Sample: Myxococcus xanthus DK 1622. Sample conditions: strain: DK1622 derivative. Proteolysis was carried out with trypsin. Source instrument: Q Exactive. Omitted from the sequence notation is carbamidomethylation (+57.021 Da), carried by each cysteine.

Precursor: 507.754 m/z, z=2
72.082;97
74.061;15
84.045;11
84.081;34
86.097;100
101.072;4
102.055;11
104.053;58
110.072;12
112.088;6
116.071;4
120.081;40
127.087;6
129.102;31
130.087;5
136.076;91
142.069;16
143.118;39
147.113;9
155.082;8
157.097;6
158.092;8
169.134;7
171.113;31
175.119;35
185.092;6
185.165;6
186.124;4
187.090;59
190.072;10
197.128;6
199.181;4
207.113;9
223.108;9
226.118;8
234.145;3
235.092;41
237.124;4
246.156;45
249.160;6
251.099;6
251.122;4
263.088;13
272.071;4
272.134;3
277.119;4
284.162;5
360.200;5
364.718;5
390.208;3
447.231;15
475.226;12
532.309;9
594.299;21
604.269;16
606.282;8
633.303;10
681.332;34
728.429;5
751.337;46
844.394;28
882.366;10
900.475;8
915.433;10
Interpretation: VAYSFSANR 0.99
PTMs: none | Chemical formula: C45H67N13O14 | Explained intensity: 39% | Bonds covered: 7 of 8 | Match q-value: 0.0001 | Protein: Uncharacterized protein (MXAN_0656, Q1DEJ9) | Species: Myxococcus xanthus | Order not fixed by the main ion series: A7-N8
Peak annotations:
175.119,y1 +R
360.200,y3 +AN
447.231,y4 +S
594.299,y5 +F
681.332,y6 +S
844.394,y7 +Y
915.433,y8 +A
171.113,b2 +VA
158.092,y1-NH3
272.134,y2-NH3
143.118,a2
72.082,immonium V
112.088,immonium R-NH3
120.081,immonium F
136.076,immonium Y